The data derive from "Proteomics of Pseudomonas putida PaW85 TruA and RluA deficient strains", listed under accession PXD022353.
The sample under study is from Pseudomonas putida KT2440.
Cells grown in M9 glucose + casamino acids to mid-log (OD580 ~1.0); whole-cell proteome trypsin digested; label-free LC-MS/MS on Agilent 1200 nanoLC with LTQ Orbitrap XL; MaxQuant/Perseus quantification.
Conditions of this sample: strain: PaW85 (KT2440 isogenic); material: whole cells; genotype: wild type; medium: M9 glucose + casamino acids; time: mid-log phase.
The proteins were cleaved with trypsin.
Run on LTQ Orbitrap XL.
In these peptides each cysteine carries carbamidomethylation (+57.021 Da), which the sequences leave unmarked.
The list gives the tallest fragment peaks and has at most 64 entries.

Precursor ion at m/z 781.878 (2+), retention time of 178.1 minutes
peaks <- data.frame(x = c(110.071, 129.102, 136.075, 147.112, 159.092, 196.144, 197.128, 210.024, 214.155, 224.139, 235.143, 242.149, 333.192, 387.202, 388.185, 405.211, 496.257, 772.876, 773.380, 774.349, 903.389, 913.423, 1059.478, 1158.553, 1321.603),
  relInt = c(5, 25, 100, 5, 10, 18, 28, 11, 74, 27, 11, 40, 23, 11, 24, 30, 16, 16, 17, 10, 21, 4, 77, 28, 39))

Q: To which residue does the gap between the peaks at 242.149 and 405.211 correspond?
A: The residue mass of tyrosine (Y) is 163.063, which matches the gap of 163.062.

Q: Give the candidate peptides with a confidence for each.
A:
1. QLYVGVEYDYWK | 99%

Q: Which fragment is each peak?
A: [(147.112, "y1 +K"), (333.192, "y2 +W"), (496.257, "y3 +Y"), (774.349, "y5 +YD"), (903.389, "y6 +E"), (1059.478, "y8 +GV"), (1158.553, "y9 +V"), (1321.603, "y10 +Y"), (242.149, "b2 +QL"), (405.211, "b3 +Y"), (129.102, "y1-H2O"), (224.139, "b2-H2O"), (387.202, "b3-H2O"), (388.185, "b3-NH3"), (214.155, "a2"), (772.876, "p-H2O(2+)"), (773.380, "p-NH3(2+)"), (136.075, "imm. Y"), (159.092, "imm. W")]

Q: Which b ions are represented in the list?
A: b2 and b3.

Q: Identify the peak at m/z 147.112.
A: m/z 147.112 = y1; the last residue (K), charge 1+.